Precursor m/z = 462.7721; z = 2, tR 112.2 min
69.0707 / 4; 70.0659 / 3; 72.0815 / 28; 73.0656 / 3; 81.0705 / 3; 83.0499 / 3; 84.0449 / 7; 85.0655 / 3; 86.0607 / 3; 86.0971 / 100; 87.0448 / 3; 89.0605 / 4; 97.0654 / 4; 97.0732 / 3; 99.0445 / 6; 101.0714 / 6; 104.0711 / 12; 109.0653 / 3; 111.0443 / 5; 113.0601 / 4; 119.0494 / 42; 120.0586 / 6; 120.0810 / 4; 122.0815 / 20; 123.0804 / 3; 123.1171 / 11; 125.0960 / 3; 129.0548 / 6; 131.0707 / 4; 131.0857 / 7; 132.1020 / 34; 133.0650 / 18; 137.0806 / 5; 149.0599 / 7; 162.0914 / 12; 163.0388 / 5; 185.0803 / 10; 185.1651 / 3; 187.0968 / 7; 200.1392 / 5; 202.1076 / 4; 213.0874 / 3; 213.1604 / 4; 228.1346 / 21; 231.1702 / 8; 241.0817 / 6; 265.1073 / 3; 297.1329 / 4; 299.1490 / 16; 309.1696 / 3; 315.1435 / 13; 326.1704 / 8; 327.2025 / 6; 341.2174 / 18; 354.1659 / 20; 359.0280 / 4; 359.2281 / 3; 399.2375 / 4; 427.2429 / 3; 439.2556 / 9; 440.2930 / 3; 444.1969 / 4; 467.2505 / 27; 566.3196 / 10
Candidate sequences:
#1 [-17.0265]-QEILVQVI (prob. 0.99)
Modifications: cyclisation to pyroglutamate on the N-terminus; Theoretical neutral mass: 923.5328 Da; Bonds covered: 6 of 7; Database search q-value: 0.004; Protein's organism: Homo sapiens; Measured neutral mass: 923.530 Da
Assigned peaks: {"immonium V": 72.0815, "a1": 84.0449, "immonium L/I": 86.0971, "immonium Q": 101.0714, "y1": 132.1020, "VQ-CO internal": 200.1392, "a2": 213.0874, "y2-H2O": 213.1604, "VQ internal": 228.1346, "y2": 231.1702, "b2": 241.0817, "a3": 326.1704, "VQV internal": 327.2025, "y3-H2O": 341.2174, "b3": 354.1659, "y3": 359.2281, "a4": 439.2556, "b4": 467.2505, "b5": 566.3196}

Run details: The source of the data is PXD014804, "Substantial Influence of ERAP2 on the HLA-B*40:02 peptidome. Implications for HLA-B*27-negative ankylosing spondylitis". The specimen is from Homo sapiens. Experimental condition: strain: HMy2.C1R transfected with HLA-B*40:02; material: B lymphoblastoid cells; extract: HLA class I-bound peptides (W6/32 immunoaffinity, acid elution). No enzymatic digestion preceded the measurement of these peptides. Note that the data were acquired on Q Exactive with HCD fragmentation.